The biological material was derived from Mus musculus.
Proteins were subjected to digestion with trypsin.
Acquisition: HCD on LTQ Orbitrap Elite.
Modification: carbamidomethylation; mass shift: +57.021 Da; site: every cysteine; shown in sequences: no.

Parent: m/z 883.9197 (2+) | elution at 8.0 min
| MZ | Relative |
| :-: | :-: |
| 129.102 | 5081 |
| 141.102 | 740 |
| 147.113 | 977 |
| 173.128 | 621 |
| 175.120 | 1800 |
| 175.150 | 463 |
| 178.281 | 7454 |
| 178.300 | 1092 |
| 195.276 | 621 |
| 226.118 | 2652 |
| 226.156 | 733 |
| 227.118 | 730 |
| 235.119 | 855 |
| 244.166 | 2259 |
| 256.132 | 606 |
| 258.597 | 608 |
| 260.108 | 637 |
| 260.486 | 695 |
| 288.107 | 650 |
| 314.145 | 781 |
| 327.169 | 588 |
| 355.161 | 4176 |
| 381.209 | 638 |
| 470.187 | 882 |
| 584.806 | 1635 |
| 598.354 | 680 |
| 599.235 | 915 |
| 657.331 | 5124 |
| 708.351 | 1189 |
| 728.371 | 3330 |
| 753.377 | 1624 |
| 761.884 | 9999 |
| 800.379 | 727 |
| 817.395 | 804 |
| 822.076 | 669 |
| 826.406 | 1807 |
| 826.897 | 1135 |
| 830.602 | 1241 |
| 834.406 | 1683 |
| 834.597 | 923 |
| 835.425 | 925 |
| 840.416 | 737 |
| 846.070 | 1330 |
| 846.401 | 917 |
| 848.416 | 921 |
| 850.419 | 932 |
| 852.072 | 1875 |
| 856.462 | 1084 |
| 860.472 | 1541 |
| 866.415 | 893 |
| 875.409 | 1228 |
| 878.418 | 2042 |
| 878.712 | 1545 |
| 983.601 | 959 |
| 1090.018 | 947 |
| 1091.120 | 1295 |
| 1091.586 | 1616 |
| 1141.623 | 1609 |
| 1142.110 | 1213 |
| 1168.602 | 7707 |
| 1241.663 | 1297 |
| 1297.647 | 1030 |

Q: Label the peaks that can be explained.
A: 175.120 y_1, 355.161 internal-EPQ, 470.187 b_4, 584.806 y_10++, 599.235 b_5, 657.331 y_5, 728.371 y_6, 753.377 y_13-NH3++, 761.884 y_13++, 817.395 y_14-H2O++, 826.406 y_14++, 856.462 y_7, 875.409 p-NH3++, 1168.602 y_10, 1297.647 y_11

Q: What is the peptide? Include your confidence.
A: DEPQEPTNKAPEQQR - 99%